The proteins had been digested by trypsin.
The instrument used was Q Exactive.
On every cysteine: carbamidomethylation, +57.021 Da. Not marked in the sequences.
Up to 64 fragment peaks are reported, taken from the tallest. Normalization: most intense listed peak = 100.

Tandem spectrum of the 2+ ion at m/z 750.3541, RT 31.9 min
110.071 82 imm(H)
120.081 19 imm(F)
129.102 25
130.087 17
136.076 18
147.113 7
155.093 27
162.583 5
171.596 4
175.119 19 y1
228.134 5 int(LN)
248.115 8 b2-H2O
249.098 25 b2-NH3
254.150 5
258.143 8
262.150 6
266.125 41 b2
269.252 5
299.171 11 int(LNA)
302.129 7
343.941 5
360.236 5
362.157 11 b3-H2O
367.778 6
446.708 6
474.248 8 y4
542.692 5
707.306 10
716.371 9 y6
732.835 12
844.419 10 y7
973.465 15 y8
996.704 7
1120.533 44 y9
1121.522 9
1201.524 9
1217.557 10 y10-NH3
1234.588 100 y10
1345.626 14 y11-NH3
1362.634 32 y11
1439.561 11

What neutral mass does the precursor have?
1498.694 Da, which is the difference m/z − 1.00728 multiplied by 2.

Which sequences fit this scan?
#1 HQNFEQELNANR: 99%

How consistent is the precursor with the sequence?
Referenced to the computed m/z of 750.3529, the error is +1.6 ppm.

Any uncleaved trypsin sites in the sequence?
None.

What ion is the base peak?
m/z 1234.588 represents y10, namely the last 10 residues (NFEQELNANR), charge 1+.